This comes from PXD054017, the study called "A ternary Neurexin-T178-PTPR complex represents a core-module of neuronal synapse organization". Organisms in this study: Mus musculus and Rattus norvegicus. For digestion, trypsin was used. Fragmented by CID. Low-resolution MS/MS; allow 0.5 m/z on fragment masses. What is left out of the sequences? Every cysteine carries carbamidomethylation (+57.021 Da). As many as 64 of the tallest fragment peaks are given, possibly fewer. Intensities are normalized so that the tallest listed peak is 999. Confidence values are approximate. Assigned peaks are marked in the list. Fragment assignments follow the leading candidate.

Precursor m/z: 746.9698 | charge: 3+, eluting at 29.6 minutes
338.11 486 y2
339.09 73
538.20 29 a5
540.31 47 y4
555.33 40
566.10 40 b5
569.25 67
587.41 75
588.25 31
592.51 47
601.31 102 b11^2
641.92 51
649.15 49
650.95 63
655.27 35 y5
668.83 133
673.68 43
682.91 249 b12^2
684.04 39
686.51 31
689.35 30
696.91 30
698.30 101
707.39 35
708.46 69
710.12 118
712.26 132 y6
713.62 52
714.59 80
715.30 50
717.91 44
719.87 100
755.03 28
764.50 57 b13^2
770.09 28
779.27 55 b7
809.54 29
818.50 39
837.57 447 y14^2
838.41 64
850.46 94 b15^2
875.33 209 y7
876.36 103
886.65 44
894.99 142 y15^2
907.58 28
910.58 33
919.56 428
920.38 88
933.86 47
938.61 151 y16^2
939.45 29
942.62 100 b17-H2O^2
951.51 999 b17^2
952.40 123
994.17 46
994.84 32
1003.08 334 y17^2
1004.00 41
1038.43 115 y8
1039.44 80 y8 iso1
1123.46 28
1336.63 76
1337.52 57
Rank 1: SM(ox)ESN(deam)GRPSTHYYGDSDYR - fairly confident, 90%
Calculated monoisotopic mass: 2237.8920 Da | Precursor mass error: -2.0 ppm | Share of listed intensity explained: 58% | Backbone bonds with an ion: 11 of 18 | Organism: Mus musculus | Precursor neutral mass: 2237.888 Da | Order not fixed by the main ion series: S1-M2, G6-R7, P8-H11, S16-D17, Y18-R19